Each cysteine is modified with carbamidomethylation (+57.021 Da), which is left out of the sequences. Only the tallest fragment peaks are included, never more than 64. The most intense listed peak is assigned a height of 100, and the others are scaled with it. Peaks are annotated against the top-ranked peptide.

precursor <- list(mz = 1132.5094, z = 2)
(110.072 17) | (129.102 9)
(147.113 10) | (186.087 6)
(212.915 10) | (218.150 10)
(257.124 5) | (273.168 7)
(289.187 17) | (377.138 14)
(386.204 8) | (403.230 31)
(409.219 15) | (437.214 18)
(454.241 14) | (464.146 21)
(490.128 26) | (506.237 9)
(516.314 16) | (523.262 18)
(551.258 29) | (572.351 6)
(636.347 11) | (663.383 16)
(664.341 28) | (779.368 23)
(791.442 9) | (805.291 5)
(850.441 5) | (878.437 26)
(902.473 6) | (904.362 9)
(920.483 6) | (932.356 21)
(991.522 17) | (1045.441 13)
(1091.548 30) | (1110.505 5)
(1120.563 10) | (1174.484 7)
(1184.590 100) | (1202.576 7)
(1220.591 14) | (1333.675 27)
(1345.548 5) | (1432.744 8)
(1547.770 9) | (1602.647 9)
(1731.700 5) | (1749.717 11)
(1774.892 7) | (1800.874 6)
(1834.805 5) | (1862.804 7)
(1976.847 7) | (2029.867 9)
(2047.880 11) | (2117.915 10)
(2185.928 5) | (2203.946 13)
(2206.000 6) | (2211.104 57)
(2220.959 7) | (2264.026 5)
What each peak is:
147.113,y1
218.150,y2
289.187,y3
403.230,y4
516.314,y5
663.383,y6
791.442,y7
920.483,y8
1091.548,y10
1220.591,y11
1333.675,y12
1432.744,y13
1547.770,y14
1774.892,y16
490.128,b4
2117.915,b19
129.102,y1-H2O
386.204,y4-NH3
902.473,y8-H2O
1202.576,y11-H2O
2264.026,precursor
257.124,int NAA
110.072,imm H
Rank 1: LGEHNIDVLEGNEQFINAAK and an iron(III) ion in place of three protons (+52.911 Da), position not fixed by the fragments
Confidence: 0.90
Next best: -
Source protein: Trypsin (P00761)
Position in protein: 58-77
Neutral mass: 2263.004 Da

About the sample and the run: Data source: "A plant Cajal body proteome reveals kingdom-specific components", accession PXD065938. The analysed material came from Nicotiana benthamiana. Experimental condition: material: leaf; extract: streptavidin-enriched biotinylated proteins; treatment: biotin labelling; method: Q Exactive HF, top7; pooled peak list. enzyme=trypsin. Multiply charged fragments may be listed at their singly charged m/z, since the data were charge-deconvoluted.